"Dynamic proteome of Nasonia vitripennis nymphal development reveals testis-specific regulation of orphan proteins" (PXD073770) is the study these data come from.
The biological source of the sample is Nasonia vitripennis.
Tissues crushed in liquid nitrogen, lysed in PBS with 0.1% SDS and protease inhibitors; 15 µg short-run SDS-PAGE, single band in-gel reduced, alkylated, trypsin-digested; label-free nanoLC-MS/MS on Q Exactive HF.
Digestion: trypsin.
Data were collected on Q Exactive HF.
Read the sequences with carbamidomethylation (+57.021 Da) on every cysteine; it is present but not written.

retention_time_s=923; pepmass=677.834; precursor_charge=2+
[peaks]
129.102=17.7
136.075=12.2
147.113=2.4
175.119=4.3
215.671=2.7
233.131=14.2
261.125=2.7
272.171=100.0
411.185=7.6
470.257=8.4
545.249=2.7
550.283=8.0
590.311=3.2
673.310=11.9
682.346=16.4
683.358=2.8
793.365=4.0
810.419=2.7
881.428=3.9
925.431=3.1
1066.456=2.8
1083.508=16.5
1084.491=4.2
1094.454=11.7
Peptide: SDVKDQPPTDPR
Estimated confidence: strong
Modified residues: none
Molecular formula: C56H91N17O22
Monoisotopic mass: 1353.6525 Da
Explained intensity: 63%
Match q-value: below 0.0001
Explained peaks: 175.12 y1+, 272.17 y2+, 411.19 int(PPTD), 545.25 b5+, 673.31 b6+, 682.35 y6+, 810.42 y7+, 925.43 y8+, 1066.46 b10-NH3+, 1083.51 b10+